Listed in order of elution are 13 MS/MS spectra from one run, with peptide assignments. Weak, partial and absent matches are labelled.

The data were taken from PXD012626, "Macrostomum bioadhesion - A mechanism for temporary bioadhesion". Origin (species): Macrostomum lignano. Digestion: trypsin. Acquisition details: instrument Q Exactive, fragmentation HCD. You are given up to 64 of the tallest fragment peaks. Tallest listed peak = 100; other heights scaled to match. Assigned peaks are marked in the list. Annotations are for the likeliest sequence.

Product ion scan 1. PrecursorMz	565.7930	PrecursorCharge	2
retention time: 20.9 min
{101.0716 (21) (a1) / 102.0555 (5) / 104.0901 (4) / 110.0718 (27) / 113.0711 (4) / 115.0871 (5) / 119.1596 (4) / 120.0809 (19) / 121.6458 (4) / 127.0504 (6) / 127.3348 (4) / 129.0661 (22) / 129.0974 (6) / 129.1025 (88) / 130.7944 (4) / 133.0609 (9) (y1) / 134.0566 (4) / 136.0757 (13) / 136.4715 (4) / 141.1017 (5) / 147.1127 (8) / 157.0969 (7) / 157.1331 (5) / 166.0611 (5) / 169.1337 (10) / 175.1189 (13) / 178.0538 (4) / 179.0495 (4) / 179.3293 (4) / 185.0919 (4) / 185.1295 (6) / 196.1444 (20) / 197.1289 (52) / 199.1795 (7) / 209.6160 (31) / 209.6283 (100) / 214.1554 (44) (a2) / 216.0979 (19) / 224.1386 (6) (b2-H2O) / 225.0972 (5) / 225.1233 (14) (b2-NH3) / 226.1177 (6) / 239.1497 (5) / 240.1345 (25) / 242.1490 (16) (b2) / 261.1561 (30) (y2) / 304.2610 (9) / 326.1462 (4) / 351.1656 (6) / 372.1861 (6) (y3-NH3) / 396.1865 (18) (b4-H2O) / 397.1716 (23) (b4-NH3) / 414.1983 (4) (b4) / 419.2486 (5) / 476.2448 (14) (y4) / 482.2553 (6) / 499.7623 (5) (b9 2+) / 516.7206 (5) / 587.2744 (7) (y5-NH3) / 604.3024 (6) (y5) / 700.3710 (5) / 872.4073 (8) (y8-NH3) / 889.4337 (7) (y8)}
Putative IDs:
- QIGDLQSQKN	0.99
Error: -1.2 ppm
Intensity explained: 28%
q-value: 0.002
Observed mass: 1129.571 Da
Residues the ladder does not order: Q1-I2, G3-D4, S7-Q8

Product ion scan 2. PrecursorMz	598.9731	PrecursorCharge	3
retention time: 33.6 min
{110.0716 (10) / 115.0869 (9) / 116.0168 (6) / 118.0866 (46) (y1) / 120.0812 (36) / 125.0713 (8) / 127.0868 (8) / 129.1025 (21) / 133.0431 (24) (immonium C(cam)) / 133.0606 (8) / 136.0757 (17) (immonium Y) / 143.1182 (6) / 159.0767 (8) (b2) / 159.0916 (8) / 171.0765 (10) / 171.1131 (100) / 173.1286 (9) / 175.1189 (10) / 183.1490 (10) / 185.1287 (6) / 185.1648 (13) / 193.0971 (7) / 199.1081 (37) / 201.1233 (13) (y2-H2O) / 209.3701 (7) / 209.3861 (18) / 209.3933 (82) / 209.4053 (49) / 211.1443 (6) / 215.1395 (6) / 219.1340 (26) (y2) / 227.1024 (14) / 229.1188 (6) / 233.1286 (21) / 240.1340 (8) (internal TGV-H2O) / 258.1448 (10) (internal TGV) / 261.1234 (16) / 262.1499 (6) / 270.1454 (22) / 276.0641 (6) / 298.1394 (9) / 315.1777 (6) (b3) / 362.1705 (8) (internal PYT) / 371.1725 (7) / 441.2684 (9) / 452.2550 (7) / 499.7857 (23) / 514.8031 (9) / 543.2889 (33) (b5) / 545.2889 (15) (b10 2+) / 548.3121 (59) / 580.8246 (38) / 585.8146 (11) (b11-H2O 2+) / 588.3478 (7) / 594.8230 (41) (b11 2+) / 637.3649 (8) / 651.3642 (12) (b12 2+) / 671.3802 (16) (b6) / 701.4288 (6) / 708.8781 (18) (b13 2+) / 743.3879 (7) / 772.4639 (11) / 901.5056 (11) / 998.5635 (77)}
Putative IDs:
- TGRLDKPYTGVIDC(+57.02)TV	0.99
Error: -0.4 ppm
Intensity explained: 26%
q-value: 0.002
Observed mass: 1793.897 Da
Residues the ladder does not order: T1-G2, L4-D5, P7-G10

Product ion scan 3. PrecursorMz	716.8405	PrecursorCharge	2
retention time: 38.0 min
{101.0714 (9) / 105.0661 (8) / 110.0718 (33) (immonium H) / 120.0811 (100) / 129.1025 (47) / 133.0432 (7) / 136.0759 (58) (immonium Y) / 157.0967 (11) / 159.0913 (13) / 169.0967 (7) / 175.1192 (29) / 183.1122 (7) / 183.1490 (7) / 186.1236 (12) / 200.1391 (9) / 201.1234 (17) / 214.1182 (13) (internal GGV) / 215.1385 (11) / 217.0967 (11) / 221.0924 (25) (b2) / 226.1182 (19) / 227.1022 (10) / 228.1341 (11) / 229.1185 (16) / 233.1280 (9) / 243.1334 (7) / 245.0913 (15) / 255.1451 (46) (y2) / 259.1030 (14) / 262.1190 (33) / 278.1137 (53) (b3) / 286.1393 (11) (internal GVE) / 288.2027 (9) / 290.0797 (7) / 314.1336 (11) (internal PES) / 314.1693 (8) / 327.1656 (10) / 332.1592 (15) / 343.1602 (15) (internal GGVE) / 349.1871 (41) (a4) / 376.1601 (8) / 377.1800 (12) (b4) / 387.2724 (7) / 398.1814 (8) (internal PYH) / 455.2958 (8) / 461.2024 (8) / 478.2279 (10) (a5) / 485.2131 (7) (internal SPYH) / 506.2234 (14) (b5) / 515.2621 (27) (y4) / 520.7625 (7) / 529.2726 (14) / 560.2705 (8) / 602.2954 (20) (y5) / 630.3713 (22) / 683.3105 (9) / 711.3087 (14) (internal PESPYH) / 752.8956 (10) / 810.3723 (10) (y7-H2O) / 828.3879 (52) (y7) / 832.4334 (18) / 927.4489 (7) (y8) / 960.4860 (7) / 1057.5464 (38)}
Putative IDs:
- YGGVEVPESPYHV	0.99
Error: -0.4 ppm
Intensity explained: 43%
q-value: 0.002
Observed mass: 1431.666 Da
Residues the ladder does not order: Y1-G2, P7-E8, P10-Y11, H12-V13

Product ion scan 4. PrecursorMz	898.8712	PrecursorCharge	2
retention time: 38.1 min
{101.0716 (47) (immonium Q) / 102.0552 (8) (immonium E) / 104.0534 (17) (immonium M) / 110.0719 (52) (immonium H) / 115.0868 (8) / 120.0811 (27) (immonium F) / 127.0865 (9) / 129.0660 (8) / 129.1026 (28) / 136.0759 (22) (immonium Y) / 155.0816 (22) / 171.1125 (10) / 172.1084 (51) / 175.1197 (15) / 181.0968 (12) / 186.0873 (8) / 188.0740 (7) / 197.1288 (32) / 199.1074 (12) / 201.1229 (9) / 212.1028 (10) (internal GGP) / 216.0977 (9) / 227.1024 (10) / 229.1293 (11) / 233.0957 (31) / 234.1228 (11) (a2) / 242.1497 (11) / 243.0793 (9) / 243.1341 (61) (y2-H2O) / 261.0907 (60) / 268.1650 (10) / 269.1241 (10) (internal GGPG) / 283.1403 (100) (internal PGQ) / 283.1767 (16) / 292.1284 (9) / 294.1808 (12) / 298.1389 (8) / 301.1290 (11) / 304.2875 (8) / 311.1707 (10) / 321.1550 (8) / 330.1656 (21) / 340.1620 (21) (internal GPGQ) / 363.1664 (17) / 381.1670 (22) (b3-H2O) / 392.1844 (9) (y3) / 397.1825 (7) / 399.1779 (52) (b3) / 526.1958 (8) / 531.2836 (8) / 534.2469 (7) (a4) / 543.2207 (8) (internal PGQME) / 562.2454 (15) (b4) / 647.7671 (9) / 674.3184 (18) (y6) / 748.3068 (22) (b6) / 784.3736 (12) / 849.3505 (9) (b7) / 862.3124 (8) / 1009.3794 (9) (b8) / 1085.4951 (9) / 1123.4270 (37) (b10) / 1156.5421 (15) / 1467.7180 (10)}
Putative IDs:
- NFHYGETC(+57.02)GGPGQMEI	0.90
Error: -0.9 ppm
Intensity explained: 50%
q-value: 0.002
Observed mass: 1795.728 Da
Residues the ladder does not order: N1-H3, G5-E6, P11-Q13, M14-I16

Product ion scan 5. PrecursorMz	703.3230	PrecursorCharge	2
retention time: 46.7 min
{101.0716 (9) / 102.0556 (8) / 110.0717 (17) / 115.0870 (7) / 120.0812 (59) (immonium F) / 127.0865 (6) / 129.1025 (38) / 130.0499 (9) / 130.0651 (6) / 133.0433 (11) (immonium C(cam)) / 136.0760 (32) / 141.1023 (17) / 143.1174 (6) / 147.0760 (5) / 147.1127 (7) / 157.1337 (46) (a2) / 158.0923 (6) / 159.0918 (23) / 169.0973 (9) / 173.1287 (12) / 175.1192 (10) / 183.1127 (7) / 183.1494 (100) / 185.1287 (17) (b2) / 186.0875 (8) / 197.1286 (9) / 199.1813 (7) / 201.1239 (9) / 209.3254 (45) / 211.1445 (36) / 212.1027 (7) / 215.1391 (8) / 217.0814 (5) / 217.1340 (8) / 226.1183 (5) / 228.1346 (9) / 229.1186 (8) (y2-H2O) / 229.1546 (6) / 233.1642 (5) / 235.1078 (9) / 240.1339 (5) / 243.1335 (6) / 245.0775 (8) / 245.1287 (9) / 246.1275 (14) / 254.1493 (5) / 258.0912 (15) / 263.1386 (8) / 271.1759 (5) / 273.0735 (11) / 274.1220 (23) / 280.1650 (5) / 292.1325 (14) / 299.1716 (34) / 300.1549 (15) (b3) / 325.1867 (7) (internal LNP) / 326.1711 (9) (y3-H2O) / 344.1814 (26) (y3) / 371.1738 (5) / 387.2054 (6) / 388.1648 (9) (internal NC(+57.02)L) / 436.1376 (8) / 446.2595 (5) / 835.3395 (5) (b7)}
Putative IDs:
- AIDFNNC(+57.02)LNPID	0.55
Observed mass: 1404.631 Da

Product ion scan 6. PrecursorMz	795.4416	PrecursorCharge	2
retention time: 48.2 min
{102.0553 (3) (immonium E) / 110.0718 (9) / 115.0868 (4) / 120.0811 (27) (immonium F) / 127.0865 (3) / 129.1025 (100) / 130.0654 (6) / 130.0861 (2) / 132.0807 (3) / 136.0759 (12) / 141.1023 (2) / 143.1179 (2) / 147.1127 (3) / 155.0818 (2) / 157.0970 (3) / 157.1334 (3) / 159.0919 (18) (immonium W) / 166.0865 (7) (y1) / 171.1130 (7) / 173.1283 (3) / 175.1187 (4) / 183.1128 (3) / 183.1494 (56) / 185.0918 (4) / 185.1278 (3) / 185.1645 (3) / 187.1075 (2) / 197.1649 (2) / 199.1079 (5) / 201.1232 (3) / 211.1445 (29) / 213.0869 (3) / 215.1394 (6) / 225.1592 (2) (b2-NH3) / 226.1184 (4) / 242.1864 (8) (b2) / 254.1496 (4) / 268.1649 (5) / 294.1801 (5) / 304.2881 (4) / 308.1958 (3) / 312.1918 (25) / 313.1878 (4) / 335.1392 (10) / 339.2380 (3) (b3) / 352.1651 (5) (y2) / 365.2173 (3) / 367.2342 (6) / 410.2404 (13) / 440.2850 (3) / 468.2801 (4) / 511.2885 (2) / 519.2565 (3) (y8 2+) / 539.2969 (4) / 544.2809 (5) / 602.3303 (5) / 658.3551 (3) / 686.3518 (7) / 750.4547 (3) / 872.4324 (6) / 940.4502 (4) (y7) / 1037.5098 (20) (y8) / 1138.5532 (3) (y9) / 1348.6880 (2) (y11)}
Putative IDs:
- LKPITPPSKFEWF	0.80
Observed mass: 1588.869 Da

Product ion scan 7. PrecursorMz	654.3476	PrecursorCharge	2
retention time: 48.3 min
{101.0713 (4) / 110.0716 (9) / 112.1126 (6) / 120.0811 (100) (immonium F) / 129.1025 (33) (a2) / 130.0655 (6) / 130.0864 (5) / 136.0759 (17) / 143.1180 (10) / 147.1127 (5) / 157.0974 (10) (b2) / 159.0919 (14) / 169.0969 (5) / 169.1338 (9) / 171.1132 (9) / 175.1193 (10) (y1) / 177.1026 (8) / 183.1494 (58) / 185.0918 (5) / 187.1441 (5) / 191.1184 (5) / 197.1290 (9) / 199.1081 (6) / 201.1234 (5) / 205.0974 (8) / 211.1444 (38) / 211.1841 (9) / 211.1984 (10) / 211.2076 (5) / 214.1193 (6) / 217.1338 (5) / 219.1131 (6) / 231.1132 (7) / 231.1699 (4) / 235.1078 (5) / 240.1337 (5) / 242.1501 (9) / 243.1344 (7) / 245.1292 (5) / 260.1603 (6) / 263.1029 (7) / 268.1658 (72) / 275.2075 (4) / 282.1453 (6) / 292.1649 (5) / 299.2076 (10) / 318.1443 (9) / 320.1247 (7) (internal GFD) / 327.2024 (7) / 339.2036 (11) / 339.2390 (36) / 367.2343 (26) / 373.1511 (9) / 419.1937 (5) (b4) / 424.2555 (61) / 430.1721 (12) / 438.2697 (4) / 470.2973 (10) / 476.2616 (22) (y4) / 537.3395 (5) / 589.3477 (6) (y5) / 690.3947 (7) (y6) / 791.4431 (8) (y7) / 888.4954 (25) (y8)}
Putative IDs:
- VGFDPTTLPFGR picked at isotope +1	0.85
Intensity explained: 27%
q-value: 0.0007
Observed mass: 1306.681 Da (M+1 peak)
Residues the ladder does not order: V1-G2, F3-D4, P9-G11

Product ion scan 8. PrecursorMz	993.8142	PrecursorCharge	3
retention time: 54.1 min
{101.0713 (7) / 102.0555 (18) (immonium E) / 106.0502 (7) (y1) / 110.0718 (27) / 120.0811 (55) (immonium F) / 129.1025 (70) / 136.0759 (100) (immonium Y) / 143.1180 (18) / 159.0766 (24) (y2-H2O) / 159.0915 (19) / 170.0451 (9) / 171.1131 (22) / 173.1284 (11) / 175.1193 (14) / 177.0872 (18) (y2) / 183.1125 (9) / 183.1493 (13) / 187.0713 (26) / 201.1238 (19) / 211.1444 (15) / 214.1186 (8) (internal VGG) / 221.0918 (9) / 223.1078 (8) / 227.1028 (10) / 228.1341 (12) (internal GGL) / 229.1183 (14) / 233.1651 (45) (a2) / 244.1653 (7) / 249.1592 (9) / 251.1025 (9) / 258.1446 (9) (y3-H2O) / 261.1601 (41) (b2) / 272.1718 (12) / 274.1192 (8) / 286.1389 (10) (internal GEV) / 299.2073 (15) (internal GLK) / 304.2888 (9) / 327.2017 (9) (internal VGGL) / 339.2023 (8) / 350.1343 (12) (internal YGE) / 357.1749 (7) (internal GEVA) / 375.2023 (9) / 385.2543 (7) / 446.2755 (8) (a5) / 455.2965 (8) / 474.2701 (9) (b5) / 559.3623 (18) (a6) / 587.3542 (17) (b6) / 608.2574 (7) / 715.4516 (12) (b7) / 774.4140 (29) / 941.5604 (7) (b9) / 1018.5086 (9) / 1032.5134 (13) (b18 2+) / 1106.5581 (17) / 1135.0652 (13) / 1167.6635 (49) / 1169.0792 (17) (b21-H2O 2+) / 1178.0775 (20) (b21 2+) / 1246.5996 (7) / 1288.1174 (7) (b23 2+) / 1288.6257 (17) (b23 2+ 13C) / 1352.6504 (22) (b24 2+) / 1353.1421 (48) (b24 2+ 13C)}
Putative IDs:
- LFVGGLKPETTEDDLREYFGSYGEVAS	0.90
Error: +0.7 ppm
Intensity explained: 53%
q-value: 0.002
Observed mass: 2978.421 Da
Residues the ladder does not order: L1-F2, V3-G5, P8-E9, T10-Y18, F19-S21, Y22-G23

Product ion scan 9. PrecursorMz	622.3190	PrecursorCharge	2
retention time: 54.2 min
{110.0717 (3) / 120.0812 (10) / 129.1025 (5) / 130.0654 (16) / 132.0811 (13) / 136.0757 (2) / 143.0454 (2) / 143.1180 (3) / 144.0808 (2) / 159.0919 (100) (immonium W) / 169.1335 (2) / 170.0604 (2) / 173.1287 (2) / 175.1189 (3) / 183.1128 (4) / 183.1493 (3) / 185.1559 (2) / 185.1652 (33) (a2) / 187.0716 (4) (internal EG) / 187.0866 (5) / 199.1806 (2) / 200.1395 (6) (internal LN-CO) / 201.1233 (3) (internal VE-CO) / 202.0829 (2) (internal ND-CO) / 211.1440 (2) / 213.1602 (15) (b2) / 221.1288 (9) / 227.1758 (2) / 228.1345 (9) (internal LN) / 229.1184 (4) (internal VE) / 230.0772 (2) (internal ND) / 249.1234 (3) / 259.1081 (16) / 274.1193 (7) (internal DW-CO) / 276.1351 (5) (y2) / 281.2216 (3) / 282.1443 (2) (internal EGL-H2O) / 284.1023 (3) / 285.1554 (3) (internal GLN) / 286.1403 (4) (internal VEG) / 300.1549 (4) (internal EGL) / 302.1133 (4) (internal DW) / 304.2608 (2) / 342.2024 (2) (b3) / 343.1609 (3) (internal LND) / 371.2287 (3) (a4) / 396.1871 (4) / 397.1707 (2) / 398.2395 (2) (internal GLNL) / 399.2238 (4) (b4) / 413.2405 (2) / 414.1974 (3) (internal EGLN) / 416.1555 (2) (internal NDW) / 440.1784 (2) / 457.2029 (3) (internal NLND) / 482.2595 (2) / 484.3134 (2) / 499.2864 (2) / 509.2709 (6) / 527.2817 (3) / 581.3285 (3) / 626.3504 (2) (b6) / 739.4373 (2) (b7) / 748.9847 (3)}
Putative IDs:
- IVEGLNLNDWA	0.75
Observed mass: 1242.623 Da

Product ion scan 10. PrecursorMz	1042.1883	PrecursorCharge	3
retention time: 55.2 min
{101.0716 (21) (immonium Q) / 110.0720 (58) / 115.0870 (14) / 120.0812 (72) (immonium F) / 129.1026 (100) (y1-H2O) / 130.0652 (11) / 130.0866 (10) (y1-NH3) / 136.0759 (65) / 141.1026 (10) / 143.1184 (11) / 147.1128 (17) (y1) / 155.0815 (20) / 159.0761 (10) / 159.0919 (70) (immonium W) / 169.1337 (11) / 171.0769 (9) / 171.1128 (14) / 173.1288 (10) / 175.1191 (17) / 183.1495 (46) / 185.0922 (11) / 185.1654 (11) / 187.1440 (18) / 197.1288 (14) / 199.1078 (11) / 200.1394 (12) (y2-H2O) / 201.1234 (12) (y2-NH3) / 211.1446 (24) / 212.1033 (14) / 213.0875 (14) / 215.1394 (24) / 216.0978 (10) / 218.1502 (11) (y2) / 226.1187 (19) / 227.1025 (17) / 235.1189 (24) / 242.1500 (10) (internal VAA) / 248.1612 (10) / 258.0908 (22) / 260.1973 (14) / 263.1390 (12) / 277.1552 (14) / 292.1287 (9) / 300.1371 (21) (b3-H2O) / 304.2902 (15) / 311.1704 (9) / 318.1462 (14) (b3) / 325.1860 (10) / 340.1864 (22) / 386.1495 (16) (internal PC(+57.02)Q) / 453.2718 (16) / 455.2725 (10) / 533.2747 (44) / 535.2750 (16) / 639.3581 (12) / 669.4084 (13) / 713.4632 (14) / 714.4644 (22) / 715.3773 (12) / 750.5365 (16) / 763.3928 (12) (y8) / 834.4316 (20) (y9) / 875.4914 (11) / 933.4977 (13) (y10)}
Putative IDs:
- MSVLWEKGVETGILDPC(+57.02)QFVAATSTNAAK picked at isotope +1	0.60
Observed mass: 3123.543 Da (M+1 peak)

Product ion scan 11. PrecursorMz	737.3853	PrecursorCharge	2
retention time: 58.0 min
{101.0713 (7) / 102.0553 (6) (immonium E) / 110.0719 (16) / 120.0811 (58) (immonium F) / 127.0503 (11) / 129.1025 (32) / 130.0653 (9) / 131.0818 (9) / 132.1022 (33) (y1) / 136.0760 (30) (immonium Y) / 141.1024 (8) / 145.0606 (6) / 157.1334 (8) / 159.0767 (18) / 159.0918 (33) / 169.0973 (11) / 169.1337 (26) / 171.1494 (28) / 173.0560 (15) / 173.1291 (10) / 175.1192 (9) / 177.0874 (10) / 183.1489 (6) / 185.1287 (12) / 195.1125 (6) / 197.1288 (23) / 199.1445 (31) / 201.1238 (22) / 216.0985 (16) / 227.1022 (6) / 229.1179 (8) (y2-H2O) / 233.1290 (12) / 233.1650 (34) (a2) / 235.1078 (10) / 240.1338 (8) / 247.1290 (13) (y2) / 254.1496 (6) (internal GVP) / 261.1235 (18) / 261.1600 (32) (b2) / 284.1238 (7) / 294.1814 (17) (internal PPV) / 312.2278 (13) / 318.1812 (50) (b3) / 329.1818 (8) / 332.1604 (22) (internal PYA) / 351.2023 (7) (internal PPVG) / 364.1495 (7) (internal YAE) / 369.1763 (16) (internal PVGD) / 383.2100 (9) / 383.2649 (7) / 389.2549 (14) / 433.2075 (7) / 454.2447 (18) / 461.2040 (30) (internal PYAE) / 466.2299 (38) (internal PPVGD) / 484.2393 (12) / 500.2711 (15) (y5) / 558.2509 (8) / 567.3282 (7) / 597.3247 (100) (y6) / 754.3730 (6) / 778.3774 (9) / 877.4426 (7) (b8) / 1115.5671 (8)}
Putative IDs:
- FLGVPYAEPPVGDL	0.80
Observed mass: 1472.756 Da

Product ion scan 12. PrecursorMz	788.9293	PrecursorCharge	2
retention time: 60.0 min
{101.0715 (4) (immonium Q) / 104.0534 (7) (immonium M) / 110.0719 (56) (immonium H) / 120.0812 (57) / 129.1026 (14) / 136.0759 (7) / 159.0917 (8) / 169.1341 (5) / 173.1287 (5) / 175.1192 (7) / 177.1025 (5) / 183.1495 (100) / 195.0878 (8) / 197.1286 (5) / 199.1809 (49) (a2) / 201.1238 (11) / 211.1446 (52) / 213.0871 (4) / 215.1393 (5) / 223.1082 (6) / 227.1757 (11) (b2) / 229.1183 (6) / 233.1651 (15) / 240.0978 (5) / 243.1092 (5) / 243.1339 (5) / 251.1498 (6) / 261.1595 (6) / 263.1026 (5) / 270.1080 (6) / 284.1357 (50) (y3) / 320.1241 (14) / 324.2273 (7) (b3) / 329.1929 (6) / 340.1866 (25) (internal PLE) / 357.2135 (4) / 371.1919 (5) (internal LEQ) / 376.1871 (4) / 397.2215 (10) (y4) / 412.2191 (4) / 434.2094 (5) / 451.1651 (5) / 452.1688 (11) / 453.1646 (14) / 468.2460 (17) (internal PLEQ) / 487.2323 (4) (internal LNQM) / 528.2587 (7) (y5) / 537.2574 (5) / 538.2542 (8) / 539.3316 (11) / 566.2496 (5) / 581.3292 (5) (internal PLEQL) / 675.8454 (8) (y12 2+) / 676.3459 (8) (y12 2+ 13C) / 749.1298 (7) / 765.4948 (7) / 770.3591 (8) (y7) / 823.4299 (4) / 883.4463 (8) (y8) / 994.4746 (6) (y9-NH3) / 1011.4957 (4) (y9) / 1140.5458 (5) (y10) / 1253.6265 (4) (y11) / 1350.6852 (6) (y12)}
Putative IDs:
- LIPLEQLNQMLHGA	0.99
Error: -0.2 ppm
Intensity explained: 40%
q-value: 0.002
Observed mass: 1575.844 Da
Residues the ladder does not order: N8-Q9, H12-A14

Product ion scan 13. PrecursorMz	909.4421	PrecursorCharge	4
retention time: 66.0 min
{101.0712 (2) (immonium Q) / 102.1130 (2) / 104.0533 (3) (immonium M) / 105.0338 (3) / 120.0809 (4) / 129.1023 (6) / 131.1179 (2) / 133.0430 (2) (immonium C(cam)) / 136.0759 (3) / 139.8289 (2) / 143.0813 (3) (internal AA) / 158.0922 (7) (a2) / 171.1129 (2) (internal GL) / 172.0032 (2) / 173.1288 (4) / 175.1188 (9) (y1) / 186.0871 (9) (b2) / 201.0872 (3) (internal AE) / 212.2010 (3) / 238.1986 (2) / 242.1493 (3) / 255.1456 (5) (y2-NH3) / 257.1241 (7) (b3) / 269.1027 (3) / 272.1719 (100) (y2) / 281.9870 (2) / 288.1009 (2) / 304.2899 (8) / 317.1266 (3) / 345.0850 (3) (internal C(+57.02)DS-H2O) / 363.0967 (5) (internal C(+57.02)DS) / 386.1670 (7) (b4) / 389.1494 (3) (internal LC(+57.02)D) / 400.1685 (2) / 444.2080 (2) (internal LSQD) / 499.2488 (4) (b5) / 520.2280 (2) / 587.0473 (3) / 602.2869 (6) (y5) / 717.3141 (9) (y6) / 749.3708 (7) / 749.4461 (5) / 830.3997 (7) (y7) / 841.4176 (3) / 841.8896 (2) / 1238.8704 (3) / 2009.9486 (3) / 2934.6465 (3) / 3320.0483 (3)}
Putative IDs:
- NAAELSQDLDKVIQ(+0.98)MGLGLLC(+57.02)DSMSLLDQSDPR picked at isotope +1	0.45
- NAAELSQ(+0.98)DLDKVIQMGLGLLC(+57.02)DSMSLLDQSDPR picked at isotope +1	0.40
- NAAELSQDLDKVIQMGLGLLC(+57.02)DSMSLLDQSDPR picked at isotope +2	0.05
Observed mass: 3633.739 Da (M+1 peak)